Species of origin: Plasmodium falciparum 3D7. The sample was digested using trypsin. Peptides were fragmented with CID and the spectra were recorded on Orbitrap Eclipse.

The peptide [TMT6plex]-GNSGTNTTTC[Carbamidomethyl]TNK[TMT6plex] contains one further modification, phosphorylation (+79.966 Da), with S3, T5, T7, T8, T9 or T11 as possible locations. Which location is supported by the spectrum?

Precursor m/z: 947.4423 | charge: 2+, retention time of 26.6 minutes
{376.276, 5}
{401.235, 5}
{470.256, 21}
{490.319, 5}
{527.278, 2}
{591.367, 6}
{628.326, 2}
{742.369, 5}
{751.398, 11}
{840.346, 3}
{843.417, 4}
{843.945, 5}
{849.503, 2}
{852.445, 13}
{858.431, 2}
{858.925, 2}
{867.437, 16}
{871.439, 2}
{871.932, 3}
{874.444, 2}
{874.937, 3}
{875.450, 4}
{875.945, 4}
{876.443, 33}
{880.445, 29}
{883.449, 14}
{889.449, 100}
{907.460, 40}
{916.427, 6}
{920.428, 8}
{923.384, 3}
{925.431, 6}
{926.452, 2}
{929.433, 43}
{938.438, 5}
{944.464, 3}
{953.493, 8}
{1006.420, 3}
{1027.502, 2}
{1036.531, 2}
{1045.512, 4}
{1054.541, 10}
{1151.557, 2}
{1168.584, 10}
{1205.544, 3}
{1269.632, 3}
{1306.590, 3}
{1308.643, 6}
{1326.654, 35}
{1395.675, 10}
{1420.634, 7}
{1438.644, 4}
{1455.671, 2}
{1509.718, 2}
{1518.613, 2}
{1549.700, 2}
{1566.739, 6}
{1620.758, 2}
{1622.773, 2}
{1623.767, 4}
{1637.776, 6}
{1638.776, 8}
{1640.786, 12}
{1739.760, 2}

A fit to y9 at 1269.632 and y10 at 1326.654 is obtained with S3 and not with T5. For y7 at 1054.541, y8 at 1168.584 and y10 at 1326.654, S3 gives a match and placement on T7 gives none. S3 accounts for y7 at 1054.541, y8 at 1168.584 and y10 at 1326.654, which T8 cannot do. Assigned site S3: [TMT6plex]-GNS[Phospho]GTNTTTC[Carbamidomethyl]TNK[TMT6plex].

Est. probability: 0.99
Assignments:
y1: 376.276
y2: 490.319
y3: 591.367
y4: 751.398
y5: 852.445
y6: 953.493
y7: 1054.541
y8: 1168.584
y9: 1269.632
y10: 1326.654
b2: 401.235
b6: 840.346
b12: 1518.613
y7-18: 1036.531
y8-17: 1151.557
y10-18: 1308.643
y11-98: 1395.675
y12-98: 1509.718
b3-98: 470.256
b4-98: 527.278
b5-98: 628.326
b6-98: 742.369
b7-98: 843.417
b7-18: 923.384
b8-98: 944.464
b9-98: 1045.512
b10-98: 1205.544
b11-98: 1306.590
b12-98: 1420.634
precursor-18^2+: 938.438